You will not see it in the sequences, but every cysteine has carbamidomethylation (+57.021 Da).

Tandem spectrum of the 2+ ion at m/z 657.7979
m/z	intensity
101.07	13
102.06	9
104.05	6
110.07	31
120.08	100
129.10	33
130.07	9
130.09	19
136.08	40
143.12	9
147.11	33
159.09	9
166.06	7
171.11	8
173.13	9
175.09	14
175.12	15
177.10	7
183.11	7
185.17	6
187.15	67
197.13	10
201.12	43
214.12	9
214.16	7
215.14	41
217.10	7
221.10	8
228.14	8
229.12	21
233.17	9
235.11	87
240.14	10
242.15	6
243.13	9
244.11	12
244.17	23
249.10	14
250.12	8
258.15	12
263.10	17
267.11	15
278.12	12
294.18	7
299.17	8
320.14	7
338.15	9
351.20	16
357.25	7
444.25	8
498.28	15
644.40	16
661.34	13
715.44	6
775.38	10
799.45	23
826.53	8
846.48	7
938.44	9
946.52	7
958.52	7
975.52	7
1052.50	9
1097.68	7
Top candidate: DFNYNYFGFK
Match confidence: confident, 99%
Mods: none
Calculated mass: 1313.5717 Da
Share of listed intensity explained: 39%
Bonds covered: 8 of 9
Source protein: Ribonucleoside-diphosphate reductase (RNR1, Q5A0N3)
Species: Candida albicans
Neutral mass: 1313.581 Da
Interpreted peaks:
  120.08 immonium F
  129.10 y1-H2O
  130.09 y1-NH3
  136.08 immonium Y
  147.11 y1
  235.11 a2
  263.10 b2
  294.18 y2
  351.20 y3
  498.28 y4
  661.34 y5
  775.38 y6
  938.44 y7
  1052.50 y8

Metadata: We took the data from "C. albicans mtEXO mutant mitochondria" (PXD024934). This one is from Candida albicans. Recorded for this sample: material: isolated mitochondria; extract: FASP trypsin digest. Peptides were generated by digestion with trypsin. The instrument in this experiment was LTQ Orbitrap Elite; ions were fragmented by HCD.